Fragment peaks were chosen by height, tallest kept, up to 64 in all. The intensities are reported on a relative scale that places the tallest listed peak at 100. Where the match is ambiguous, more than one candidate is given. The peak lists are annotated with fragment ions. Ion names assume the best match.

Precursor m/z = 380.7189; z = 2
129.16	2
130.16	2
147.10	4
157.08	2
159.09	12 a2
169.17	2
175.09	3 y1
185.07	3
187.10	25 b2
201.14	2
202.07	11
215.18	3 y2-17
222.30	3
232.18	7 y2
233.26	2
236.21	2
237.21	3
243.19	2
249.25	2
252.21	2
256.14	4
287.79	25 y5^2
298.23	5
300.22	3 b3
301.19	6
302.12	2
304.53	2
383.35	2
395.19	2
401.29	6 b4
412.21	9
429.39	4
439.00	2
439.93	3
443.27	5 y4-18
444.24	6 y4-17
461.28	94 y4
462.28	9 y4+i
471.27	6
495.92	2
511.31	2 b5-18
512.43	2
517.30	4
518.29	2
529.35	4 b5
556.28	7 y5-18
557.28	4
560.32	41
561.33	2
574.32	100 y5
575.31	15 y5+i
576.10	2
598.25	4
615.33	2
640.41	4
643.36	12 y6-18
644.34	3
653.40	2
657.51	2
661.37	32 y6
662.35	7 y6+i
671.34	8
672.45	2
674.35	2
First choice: VSLTQGR - 99%
Modified residues: none | Theoretical neutral mass: 759.4239 Da | Intensity explained: 68% | Bonds covered: 6 of 6 | Source protein: DUF4097 domain-containing protein (B9G79_08675, A0A1Z3N850) | Taxon: Bdellovibrio bacteriovorus | Precursor neutral mass: 759.423 Da | Residues whose order the peaks leave open: none

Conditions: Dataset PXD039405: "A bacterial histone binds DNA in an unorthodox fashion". Sample details: organism: Bdellovibrio bacteriovorus; material: cells; extract: sucrose gradient top fraction (soluble cytosolic proteins); method: LTQ Orbitrap Velos, CID, 120 min stepped gradient. Digestion protease: trypsin. For these spectra the fragmentation method was CID. Fragment tolerance: 0.5 m/z.